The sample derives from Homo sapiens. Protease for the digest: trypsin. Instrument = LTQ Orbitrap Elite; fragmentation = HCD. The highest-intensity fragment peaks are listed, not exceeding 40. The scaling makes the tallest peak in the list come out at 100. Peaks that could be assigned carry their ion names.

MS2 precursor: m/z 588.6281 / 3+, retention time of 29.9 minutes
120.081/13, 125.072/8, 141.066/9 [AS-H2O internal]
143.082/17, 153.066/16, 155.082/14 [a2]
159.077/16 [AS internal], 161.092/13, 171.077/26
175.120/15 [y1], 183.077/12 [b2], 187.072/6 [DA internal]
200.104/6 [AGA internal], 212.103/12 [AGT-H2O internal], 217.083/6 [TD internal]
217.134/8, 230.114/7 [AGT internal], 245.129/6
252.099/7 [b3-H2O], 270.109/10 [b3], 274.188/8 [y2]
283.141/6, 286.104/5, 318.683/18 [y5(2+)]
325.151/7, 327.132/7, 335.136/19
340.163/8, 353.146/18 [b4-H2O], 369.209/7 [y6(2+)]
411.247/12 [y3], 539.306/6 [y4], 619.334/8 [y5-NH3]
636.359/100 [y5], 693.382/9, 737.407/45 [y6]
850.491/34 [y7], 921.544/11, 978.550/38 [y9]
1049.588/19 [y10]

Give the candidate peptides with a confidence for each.
(pyro)-QASTDAGTAGALTPQHVR (99%)

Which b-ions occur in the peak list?
b2 and b3.

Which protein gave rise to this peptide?
Transcriptional coactivator YAP1 (YAP1, P46937), residues 107 to 124.